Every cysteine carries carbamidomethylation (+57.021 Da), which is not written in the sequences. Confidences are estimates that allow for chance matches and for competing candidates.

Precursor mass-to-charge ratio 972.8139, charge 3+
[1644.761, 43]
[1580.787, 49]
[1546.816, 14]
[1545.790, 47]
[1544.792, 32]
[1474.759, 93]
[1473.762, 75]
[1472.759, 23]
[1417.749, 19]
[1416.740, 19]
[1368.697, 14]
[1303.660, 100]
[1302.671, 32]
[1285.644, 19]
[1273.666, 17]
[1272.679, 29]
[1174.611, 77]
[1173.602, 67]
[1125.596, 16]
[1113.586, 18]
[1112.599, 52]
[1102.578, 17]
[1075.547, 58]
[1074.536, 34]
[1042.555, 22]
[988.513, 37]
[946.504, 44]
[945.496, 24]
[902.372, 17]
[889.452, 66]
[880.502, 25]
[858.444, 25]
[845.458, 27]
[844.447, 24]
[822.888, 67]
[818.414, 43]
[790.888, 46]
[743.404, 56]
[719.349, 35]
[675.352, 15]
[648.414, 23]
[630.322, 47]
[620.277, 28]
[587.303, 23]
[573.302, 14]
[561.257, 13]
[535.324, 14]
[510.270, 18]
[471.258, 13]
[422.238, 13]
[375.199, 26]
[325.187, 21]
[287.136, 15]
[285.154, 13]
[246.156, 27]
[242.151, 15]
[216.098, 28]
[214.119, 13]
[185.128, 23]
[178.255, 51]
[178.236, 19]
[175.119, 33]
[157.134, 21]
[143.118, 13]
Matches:
* ADAPHQVVAVNAVPDGWM[+15.9949]ALDIGPETAR - very high
Modifications: oxidation on M18
Molecular formula: C127H198N36O41S
Monoisotopic mass: 2915.4236 Da
Error: -1.3 ppm
Matched intensity: 42%
Order not shown by the fragments: A1-Q6, P14-M18, A19-L20, P24-E25
Marked peaks: 175.119 (y1); 246.156 (y2); 285.154 (int. AVN); 573.302 (y5); 587.303 (b12^2); 620.277 (b6); 630.322 (y6); 719.349 (b7); 743.404 (y7); 790.888 (y15-64^2); 818.414 (b8); 822.888 (y15^2); 858.444 (y8); 889.452 (b9); 988.513 (b10); 1042.555 (y10); 1102.578 (b11); 1125.596 (y11-64); 1173.602 (b12); 1174.611 (b12+i); 1272.679 (b13); 1285.644 (b25^2); 1368.697 (y13-64); 1644.761 (y15)
Further peaks fit a co-eluting peptide: ALSQAGIEVETGLLADEAR (2+), giving 185.128 (b2); 375.199 (y3); 471.258 (b5); 945.496 (y9); 1074.536 (y10); 1472.759 (y14)

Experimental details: Sample: Moorella thermoacetica ATCC 39073. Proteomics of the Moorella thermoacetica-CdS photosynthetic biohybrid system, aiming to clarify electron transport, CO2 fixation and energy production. Recorded for this sample: strain: ATCC 39073. Proteins were subjected to digestion with trypsin. Recorded with HCD fragmentation (instrument: Orbitrap Fusion Lumos).